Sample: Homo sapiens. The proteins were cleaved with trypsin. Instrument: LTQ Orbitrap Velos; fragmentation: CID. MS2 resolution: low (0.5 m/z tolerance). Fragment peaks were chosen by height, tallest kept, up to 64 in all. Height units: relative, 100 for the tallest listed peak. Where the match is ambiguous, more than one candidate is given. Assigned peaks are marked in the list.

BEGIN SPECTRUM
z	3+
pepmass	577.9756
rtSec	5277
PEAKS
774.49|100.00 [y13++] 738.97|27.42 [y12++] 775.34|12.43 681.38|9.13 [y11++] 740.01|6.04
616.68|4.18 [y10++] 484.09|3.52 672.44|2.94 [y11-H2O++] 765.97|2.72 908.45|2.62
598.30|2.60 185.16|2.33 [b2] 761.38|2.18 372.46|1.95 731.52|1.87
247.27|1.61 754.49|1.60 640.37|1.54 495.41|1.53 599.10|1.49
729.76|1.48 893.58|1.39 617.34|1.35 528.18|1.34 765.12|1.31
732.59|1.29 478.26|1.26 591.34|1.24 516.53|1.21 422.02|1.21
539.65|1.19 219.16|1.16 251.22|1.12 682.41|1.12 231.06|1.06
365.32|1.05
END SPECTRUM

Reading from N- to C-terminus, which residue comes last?
R (arginine).

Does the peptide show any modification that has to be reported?
Yes. Modification list: a heavy SILAC label on R10 and a heavy SILAC label on R15.

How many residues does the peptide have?
It has 15 residues.

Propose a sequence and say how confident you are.
ALADENEFVR(+6)DTALR(+6)
Posterior probability: 99%
Competing matches: none found

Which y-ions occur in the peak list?
y10, y11, y12 and y13.